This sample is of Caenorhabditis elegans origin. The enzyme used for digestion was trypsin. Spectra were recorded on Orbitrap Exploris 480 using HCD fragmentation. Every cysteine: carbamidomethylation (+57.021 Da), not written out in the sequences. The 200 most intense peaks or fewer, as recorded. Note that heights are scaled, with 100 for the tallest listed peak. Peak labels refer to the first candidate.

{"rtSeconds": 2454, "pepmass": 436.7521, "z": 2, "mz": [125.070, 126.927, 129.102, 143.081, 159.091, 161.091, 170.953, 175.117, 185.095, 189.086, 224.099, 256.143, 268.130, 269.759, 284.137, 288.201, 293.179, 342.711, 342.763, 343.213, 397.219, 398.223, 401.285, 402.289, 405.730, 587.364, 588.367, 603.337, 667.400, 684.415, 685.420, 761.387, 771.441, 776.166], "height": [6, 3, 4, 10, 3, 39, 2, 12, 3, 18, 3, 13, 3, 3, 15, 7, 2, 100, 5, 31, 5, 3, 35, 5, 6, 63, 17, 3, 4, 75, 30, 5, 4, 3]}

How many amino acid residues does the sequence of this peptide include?
It contains 7 residues.

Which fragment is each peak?
imm(W) (159.09); a2 (161.09); y1 (175.12); b2 (189.09); internal-PW-CO (256.14); b3-H2O (268.13); internal-PW (284.14); y2 (288.20); y5++ (342.71); y5++ isotope (343.21); internal-PWL (397.22); y3 (401.29); y3 isotope (402.29); y4 (587.36); y4 isotope (588.37); y5 (684.42); y5 isotope (685.42); y6 (771.44)

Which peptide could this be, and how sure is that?
TSPWLLR
Chance of being right: 99%

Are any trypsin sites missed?
Zero missed sites.